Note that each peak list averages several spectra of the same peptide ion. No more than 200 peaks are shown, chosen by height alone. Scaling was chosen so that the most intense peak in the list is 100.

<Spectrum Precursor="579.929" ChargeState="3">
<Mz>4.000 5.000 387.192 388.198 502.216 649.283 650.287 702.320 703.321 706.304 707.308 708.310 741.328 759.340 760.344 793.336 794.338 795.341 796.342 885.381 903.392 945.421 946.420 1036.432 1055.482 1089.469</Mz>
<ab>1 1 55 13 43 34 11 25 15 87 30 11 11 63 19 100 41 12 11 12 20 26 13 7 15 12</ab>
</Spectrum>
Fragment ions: y3 387.192, y3 M+1 388.198, y4 502.216, y5 649.283, y5 M+1 650.287, b6 702.320, b6 M+1 703.321, y6 706.304, y6 M+1 707.308, y6 M+2 708.310, b7-H2O 741.328, b7 759.340, b7 M+1 760.344, y7 793.336, y7 M+1 794.338, y7 M+2 795.341, y7 M+3 796.342, b8 945.421, b8 M+1 946.420, y9 1036.432, b10 1089.469
Sequences that fit:
1) KDESIEGWSGFDPDR (confidence 0.99)
PTMs: none
Bonds covered: 7 of 14
Order not fixed by the main ion series: K1-E6, P13-R15

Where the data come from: Organism(s): Zea mays. Acquired with CID fragmentation.